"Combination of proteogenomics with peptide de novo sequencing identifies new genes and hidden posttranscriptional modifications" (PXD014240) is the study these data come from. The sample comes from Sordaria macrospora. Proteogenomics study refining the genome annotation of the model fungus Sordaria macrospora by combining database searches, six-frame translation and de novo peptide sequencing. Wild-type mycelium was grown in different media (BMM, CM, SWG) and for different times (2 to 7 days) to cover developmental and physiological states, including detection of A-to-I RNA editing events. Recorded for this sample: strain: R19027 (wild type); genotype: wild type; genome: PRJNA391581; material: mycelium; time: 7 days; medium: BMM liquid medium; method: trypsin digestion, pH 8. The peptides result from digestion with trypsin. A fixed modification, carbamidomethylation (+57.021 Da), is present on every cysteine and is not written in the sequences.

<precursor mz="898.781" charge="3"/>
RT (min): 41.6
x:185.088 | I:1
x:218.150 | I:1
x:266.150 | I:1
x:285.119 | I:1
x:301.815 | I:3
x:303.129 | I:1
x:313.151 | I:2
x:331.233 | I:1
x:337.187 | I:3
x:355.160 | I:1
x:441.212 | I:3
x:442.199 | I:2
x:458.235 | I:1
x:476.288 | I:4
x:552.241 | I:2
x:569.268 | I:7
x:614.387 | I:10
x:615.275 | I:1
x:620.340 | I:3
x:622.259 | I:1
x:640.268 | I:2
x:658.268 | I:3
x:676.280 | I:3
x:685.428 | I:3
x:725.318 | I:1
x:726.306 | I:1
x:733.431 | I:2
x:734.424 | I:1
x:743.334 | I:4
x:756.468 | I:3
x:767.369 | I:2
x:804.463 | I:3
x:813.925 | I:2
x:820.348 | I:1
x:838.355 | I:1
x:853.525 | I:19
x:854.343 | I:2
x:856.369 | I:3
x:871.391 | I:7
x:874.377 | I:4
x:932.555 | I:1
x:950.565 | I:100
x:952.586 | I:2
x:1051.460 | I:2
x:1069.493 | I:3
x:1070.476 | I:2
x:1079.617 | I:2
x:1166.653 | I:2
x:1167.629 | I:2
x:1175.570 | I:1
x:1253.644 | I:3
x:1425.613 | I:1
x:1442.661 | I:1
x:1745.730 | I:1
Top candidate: SSQPSQQQPTPSSTSSEPPAAPSVLAK
Assignment confidence: high, 99%
Calculated mass: 2693.3144 Da; Share of listed intensity explained: 75%; Bonds covered: 14 of 26; Protein match: Early meiotic induction protein 1 (SMACR_09366, A0A8S8ZMT0); Position in protein: 74-100; Species: Sordaria macrospora; Precursor neutral mass: 2693.321 Da; Stretches of unproven order: S1-Q3, P4-Q6, P9-T10, P11-S15, P22-V24, A26-K27
Fragment assignments: 218.150 -> y2+, 331.233 -> y3+, 614.387 -> y6+, 685.428 -> y7+, 756.468 -> y8+, 853.525 -> y9+, 950.565 -> y10+, 1079.617 -> y11+, 1166.653 -> y12+, 303.129 -> b3+, 615.275 -> b6+, 743.334 -> b7+, 871.391 -> b8+, 1069.493 -> b10+, 932.555 -> y10-H2O+, 285.119 -> b3-H2O+, 725.318 -> b7-H2O+, 726.306 -> b7-NH3+, 1051.460 -> b10-H2O+, 266.150 -> PPA internal, 313.151 -> SQP internal, 337.187 -> PPAA internal, 441.212 -> QPSQ internal, 569.268 -> PSQQQ internal